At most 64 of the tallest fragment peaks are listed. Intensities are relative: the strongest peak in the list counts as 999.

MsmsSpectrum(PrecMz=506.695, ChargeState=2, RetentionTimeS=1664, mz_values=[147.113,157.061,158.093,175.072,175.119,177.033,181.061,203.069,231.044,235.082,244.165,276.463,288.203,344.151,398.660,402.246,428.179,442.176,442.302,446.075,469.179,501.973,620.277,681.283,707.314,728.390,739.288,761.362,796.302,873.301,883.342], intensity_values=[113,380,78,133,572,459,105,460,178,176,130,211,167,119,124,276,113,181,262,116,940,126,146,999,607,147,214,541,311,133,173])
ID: unknown
Precursor neutral mass: 1011.375 Da

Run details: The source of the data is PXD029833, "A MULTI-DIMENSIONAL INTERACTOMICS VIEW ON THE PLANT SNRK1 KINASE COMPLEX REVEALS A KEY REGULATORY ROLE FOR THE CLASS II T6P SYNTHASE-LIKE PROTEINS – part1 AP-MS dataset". The sample material stems from Arabidopsis thaliana. The study maps the protein interaction landscape of the plant SnRK1 kinase complex in Arabidopsis. This part holds affinity purification–mass spectrometry runs of GSrhino-tagged SnRK1 subunits and interactors, expressed in cell cultures or seedlings, with some experiments using DSP cross-linking or digitonin. GSrhino tag affinity purification on IgG magnetic beads from total protein extracts (some with DSP cross-linking or digitonin, or TAP), on-bead or in-solution Trypsin/Lys-C digestion, label-free LC-MS/MS on LTQ Orbitrap Velos or Q Exactive. Proteins were proteolysed with trypsin.